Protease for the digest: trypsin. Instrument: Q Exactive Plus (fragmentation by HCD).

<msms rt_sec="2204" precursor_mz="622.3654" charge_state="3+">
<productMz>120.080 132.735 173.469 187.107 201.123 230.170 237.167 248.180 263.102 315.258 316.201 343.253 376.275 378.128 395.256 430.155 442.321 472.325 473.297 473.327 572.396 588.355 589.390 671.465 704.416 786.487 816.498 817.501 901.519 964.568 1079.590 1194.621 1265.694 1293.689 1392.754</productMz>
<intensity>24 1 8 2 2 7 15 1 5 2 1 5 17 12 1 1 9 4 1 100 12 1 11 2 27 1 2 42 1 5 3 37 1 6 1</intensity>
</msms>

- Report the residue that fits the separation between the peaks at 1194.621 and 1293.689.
  The interval measures 99.068 and matches valine (V), residue mass 99.068.

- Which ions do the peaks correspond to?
  376.275 is y1; 473.327 is y2; 237.167 is y2²⁺; 572.396 is y3; 671.465 is y4; 786.487 is y5; 901.519 is y6; 343.253 is b1; 442.321 is b2; 589.390 is b3; 704.416 is b4; 817.501 is b5; 964.568 is b6; 1079.590 is b7; 1194.621 is b8; 1293.689 is b9; 1392.754 is b10; 315.258 is a1; 1265.694 is a9; 263.102 is FN(deam) internal; 378.128 is FDD internal; 120.080 is immonium F; 230.170 is cleaved tag

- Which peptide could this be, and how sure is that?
  (tmt)-IVFN(deam)LFDDVVPK(tmt)
Estimated confidence: confident, 99%
Competing matches: none